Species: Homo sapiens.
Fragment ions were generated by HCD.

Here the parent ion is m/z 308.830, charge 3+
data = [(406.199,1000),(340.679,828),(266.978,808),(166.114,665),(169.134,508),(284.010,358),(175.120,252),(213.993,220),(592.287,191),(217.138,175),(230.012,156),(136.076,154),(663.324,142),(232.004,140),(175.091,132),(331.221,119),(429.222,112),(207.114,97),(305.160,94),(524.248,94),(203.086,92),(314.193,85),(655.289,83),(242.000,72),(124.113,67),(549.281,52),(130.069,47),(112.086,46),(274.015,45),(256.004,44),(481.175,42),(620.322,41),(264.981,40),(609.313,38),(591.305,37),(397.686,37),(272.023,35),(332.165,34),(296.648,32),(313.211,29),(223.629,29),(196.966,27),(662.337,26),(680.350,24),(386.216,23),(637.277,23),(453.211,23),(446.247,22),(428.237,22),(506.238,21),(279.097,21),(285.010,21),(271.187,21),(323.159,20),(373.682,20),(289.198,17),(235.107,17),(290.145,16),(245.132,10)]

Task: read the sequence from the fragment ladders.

The precursor at m/z 308.830, charge 3+, has a neutral mass of 923.468 Da.

Start at 19.018 (water plus a proton) and follow the y series from the C-terminus:
y1 175.120: +156.102 = R
y2 331.221: +156.101 = R
y3 446.247: +115.026 = D
y4 609.313: +163.066 = Y
y5 680.350: +71.037 = A
Beyond the last y ion, up to the whole peptide (MH+): 244.13 = a gap that may be F + P, or L/I + M (this step gives no order)

So far the sequence reads <244.13>AYDRR, with masses in place of the unread parts.

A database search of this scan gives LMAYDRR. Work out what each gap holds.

Gap 244.13 -> LM (244.125)
Its calculated mass is 923.465 Da, and the precursor gives 923.468.

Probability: 99%
Identified fragments: immonium R-NH3 (112.09) | immonium Y (136.08) | y2 2+ (166.11) | int(MA-CO) (175.09) | y1 (175.12) | int(MA) (203.09) | int(AY-CO) (207.11) | a2 (217.14) | y3 2+ (223.63) | int(AY) (235.11) | b2 (245.13) | int(YD) (279.10) | y4-NH3 2+ (296.65) | y4 2+ (305.16) | y2-H2O (313.21) | y2-NH3 (314.19) | y2 (331.22) | y5-NH3 2+ (332.17) | y5 2+ (340.68) | y6-NH3 2+ (397.69) | y6 2+ (406.20) | y3-H2O (428.24) | y3-NH3 (429.22) | y3 (446.25) | int(MAYD) (481.18) | int(AYDR) (506.24) | y4-H2O (591.31) | y4-NH3 (592.29) | y4 (609.31) | y5-H2O (662.34) | y5-NH3 (663.32) | y5 (680.35)